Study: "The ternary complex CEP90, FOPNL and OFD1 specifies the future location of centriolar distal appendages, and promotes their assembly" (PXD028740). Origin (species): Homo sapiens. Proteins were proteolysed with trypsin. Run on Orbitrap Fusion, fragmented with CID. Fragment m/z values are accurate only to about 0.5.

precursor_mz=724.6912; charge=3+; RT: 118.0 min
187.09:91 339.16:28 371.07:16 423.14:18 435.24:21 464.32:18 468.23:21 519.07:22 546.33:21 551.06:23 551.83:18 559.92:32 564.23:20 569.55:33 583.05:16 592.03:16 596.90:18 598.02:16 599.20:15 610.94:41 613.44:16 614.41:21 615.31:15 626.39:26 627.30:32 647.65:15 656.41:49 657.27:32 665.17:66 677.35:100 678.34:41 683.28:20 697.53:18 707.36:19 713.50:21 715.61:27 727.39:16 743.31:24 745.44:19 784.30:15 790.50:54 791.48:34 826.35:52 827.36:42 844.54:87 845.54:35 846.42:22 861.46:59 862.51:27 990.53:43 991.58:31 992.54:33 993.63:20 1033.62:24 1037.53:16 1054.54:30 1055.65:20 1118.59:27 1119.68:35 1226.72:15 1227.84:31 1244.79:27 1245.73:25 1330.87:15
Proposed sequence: QEEVEQTPLQEALNQLM(ox)R [0.99]
Monoisotopic mass: 2171.0528 Da; Mass error: -0.5 ppm; Cleavages seen: 8 of 17; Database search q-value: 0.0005; From protein: Bromodomain-containing protein 7 (BRD7, Q9NPI1); Position in protein: 128-145; Neutral mass: 2171.052 Da
Interpreted peaks:
187.09 91 unassigned
339.16 28 y5^2
371.07 16 unassigned
423.14 18 unassigned
435.24 21 y3
464.32 18 unassigned
468.23 21 b4-H2O
519.07 22 unassigned
546.33 21 y4-NH3
551.06 23 unassigned
551.83 18 unassigned
559.92 32 y9^2
564.23 20 unassigned
569.55 33 unassigned
583.05 16 b10-H2O^2
592.03 16 b10^2
596.90 18 unassigned
598.02 16 unassigned
599.20 15 unassigned
610.94 41 unassigned
613.44 16 unassigned
614.41 21 unassigned
615.31 15 unassigned
626.39 26 unassigned
627.30 32 unassigned
647.65 15 unassigned
656.41 49 b11^2
657.27 32 unassigned
665.17 66 y11^2
677.35 100 y5
678.34 41 y5 M+1
683.28 20 unassigned
697.53 18 unassigned
707.36 19 unassigned
713.50 21 unassigned
715.61 27 y12^2
727.39 16 unassigned
743.31 24 b6
745.44 19 unassigned
784.30 15 unassigned
790.50 54 y6
791.48 34 y6 M+1
826.35 52 b7-H2O
827.36 42 unassigned
844.54 87 unassigned
845.54 35 unassigned
846.42 22 unassigned
861.46 59 y7
862.51 27 y7 M+1
990.53 43 y8
991.58 31 y8 M+1
992.54 33 unassigned
993.63 20 unassigned
1033.62 24 unassigned
1037.53 16 b9-NH3
1054.54 30 b9
1055.65 20 b9 M+1
1118.59 27 y9
1119.68 35 unassigned
1226.72 15 unassigned
1227.84 31 unassigned
1244.79 27 unassigned
1245.73 25 unassigned
1330.87 15 unassigned